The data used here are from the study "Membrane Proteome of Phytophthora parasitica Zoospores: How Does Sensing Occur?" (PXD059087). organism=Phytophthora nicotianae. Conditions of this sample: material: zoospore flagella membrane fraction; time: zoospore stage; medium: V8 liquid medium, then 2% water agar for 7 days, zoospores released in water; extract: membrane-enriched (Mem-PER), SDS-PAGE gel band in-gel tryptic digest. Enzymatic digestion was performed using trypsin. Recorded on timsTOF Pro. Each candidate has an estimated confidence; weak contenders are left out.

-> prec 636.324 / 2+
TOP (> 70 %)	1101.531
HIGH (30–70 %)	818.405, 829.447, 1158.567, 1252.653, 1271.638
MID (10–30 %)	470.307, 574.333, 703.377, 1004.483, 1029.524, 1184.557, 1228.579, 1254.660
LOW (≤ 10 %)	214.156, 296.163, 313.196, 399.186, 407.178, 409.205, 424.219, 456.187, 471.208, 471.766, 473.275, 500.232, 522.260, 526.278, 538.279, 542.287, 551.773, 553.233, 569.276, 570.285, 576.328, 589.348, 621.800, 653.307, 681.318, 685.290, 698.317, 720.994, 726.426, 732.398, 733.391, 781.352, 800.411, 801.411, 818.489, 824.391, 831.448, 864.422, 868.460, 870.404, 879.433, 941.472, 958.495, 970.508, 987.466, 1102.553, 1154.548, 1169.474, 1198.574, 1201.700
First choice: LGPWDETALNR (prob. 0.99)
Formula: C56H86N16O18 | Calculated mass: 1270.6306 Da | Cleavages seen: 7 of 10 | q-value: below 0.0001 | Neutral mass: 1270.633 Da | Order not fixed by the main ion series: T7-A8, L9-R11
Explained peaks:
y9+ 1101.531
parent+ 1271.638
y7+ 818.405
y10+ 1158.567
y8+ 1004.483
y6+ 703.377
y5+ 574.333
b7-H2O+ 781.352
b5+ 569.276
b6+ 698.317
GPWD internal 456.187
y8-NH3+ 987.466
b8+ 870.404